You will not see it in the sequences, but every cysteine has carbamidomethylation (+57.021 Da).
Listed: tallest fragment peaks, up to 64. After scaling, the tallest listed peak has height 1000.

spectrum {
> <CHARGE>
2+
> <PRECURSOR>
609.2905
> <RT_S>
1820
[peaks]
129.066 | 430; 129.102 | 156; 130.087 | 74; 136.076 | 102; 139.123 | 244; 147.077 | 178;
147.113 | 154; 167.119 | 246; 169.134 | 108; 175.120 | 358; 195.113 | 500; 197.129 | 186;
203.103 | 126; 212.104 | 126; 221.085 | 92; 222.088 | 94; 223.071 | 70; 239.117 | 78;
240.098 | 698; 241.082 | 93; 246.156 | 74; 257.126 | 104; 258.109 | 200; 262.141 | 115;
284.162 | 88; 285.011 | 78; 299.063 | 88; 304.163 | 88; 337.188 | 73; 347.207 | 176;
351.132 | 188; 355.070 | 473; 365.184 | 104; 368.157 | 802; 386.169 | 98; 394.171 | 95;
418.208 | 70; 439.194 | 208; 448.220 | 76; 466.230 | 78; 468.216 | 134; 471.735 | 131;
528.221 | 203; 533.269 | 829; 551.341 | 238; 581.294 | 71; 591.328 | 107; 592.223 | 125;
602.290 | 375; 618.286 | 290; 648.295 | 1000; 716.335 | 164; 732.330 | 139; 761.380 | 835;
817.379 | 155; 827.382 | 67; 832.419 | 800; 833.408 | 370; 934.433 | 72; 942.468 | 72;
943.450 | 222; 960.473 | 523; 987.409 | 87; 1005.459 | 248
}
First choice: EQQALDGETAR (confident)
Theoretical neutral mass: 1216.5684 Da
Precursor mass error: -1.6 ppm
Share of listed intensity explained: 49%
Bond coverage: 8 of 10
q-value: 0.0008
Neutral mass: 1216.566 Da
Residues the ladder does not order: E1-Q2, G7-E8
Ion assignments:
ion	m/z
y1	175.120
b2-H2O	240.098
b2-NH3	241.082
y2	246.156
internal QQ	257.126
b2	258.109
y3	347.207
b3-H2O	368.157
b3	386.169
b4-H2O	439.194
y9-H2O 2+	471.735
y5	533.269
y6	648.295
y7	761.380
y8	832.419
y9-H2O	942.468
y9-NH3	943.450
y9	960.473

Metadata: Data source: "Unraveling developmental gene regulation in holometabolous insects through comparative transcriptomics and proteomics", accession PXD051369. Taxonomy: Bombyx mori. The sample: material: whole animal; time: egg, freshly laid (white); stage: egg. Digestion of the proteins employed trypsin. Fragmentation was carried out by HCD, with Orbitrap Exploris 480 as the instrument.